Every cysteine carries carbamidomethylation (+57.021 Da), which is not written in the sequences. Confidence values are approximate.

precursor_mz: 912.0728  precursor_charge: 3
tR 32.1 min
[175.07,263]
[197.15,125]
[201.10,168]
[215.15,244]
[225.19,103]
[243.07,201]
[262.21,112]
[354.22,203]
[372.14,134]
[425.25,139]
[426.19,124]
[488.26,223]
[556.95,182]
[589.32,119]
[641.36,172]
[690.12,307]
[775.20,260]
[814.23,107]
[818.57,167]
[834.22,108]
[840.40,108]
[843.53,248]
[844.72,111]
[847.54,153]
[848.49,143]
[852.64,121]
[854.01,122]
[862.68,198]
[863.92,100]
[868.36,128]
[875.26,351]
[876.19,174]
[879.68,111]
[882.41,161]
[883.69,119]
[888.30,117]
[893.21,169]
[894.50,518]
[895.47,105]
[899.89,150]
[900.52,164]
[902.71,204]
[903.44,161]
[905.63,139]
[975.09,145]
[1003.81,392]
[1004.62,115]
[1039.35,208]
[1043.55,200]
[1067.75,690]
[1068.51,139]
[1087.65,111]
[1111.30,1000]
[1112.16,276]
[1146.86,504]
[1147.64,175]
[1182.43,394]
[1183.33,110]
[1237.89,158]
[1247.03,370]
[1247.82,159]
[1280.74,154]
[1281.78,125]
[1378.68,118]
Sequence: EIEAASGAGEAAETGTSDEDAETGPGRR
Reliability: fairly confident
Other contenders: none close
Precursor mass error: +0.2 ppm
Species: Toxoplasma gondii
Observed mass: 2733.197 Da
Marked peaks:
y1	175.07
a2	215.15
b2-H2O	225.19
b2	243.07
b3-H2O	354.22
b3	372.14
b4-H2O	425.25
y15^2+	775.20
y8	843.53
y8 M+1	844.72
y17^2+	875.26
y19^2+	975.09
y20^2+	1003.81
b12-H2O or y21^2+	1039.35
y22^2+	1067.75
y10	1087.65
y23^2+	1111.30
y24^2+	1146.86
y25^2+	1182.43
y26^2+	1247.03
b27^2+	1280.74

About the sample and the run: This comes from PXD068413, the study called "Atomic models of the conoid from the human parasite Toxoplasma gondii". Origin (species): Toxoplasma gondii. Digestion protease: trypsin. Instrument: Orbitrap Eclipse. Fragment m/z values are accurate only to about 0.5.